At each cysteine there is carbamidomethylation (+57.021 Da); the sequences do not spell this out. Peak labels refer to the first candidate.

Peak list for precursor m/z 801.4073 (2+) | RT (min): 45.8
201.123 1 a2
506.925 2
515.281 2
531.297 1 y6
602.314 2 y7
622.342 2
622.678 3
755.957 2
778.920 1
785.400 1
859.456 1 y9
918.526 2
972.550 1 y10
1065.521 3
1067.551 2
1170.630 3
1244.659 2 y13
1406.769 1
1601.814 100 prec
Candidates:
1) DLESGQLEKAGANAAK	highly likely
Calculated monoisotopic mass: 1600.8057 Da
Precursor error: -3.5 ppm
Intensity explained: 82%
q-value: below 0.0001
Precursor neutral mass: 1600.800 Da
Order not shown by the fragments: D1-E3, S4-Q6, E8-K9, G11-K16

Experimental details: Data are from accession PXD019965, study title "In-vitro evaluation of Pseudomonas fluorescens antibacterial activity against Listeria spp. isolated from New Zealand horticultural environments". Sample from Pseudomonas fluorescens. Cultures grown 24 h in BHI broth, pelleted; whole-cell lysates urea-denatured, cysteines alkylated with iodoacetamide, trypsin digested; nanoLC-MS/MS on TripleTOF 6600 with information-dependent acquisition, ProteinPilot search against UniProt P. fluorescens. Conditions of this sample: material: cells; medium: BHI broth; time: 24 h growth; extract: whole-cell lysate, tryptic digest. For digestion, trypsin was used. The peptides were measured on TripleTOF 6600.